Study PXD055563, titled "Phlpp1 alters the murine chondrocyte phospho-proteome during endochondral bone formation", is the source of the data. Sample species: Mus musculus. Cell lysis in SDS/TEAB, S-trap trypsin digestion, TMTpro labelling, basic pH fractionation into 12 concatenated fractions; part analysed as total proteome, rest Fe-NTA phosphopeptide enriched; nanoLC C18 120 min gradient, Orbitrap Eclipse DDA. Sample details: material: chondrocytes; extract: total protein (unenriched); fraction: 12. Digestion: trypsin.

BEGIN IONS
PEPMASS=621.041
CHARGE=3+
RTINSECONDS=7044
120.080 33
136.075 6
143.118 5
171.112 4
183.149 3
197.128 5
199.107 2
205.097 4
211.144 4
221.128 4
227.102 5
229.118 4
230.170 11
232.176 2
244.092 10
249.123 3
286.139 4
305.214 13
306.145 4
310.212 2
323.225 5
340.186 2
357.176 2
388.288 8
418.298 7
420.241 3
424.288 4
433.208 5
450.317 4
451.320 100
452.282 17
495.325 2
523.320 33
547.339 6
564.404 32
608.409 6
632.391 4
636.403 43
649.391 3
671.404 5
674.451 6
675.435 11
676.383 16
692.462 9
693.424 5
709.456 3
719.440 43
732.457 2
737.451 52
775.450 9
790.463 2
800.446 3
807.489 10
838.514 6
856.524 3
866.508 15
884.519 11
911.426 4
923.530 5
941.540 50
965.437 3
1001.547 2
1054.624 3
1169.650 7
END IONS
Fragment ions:
451.320  y1 +K[TMTpro]
564.404  y2 +I
692.462  y3 +Q
807.489  y4 +D
452.282  b1 +[TMTpro]-F
523.320  b2 +A
636.403  b3 +L
737.451  b4 +T
884.519  b5 +F
941.540  b6 +G
1054.624  b7 +L
1169.650  b8 +D
674.451  y3-H2O
675.435  y3-NH3
790.463  y4-NH3
719.440  b4-H2O
866.508  b5-H2O
923.530  b6-H2O
424.288  a1
495.325  a2
608.409  a3
709.456  a4
856.524  a5
143.118  internal GL-CO
171.112  internal GL
205.097  internal FG
221.128  internal TF-CO
229.118  internal LD
244.092  internal DQ
249.123  internal TF
286.139  internal GLD
306.145  internal TFG
357.176  internal LDQ
433.208  internal FGLD
120.080  immonium F
305.214  tag ion
First choice: [TMTpro]-FALTFGLDQIK[TMTpro]
Match probability: 0.50
Other contenders: [TMTpro]-FALTFGLDQLK[TMTpro] (confidence 0.50)
Leucine and isoleucine cannot be told apart here.